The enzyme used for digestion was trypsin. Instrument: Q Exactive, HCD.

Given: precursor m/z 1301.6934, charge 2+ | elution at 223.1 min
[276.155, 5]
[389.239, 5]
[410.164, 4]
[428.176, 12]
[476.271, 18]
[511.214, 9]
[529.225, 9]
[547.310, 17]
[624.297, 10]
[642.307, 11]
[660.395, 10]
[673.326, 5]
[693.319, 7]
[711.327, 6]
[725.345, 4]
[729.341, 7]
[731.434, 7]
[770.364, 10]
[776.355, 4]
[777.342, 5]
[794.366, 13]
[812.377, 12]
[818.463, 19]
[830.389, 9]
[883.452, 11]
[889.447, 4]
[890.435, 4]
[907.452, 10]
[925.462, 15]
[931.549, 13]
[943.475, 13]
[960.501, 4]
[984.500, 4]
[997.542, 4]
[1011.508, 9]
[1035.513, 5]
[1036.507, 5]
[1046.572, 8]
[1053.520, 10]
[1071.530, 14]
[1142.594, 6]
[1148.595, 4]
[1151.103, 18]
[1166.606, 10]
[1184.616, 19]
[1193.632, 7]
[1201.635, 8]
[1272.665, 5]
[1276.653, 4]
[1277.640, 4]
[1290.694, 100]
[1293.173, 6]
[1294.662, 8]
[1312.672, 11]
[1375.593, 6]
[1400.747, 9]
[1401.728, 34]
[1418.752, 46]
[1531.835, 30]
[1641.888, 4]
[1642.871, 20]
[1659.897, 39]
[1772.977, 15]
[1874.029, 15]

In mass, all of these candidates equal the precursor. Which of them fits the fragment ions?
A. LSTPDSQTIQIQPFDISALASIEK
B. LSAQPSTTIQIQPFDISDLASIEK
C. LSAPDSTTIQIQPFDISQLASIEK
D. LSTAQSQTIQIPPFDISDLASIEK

Candidate A. Matched b and y ions: 24 for A, 6 for B, 6 for C and 7 for D.

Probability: 90%
Annotation:
y2	276.155
y3	389.239
y4	476.271
y5	547.310
y6	660.395
y7	731.434
y8	818.463
y9	931.549
y10	1046.572
y11	1193.632
y12	1290.694
y13	1418.752
y14	1531.835
y15	1659.897
y16	1772.977
y17	1874.029
y21^2+	1151.103
y22^2+	1201.635
b7	729.341
b8	830.389
b9	943.475
b10	1071.530
b11	1184.616
b12	1312.672
y13-H2O	1400.747
y13-NH3	1401.728
y15-H2O	1641.888
y15-NH3	1642.871
y21-NH3^2+	1142.594
b7-H2O	711.327
b8-H2O	812.377
b9-H2O	925.462
b10-H2O	1053.520
b11-H2O	1166.606
b12-H2O	1294.662
parent-NH3^2+	1293.173
internal PDSQ	428.176
internal PDSQT	529.225
internal PDSQTI	642.307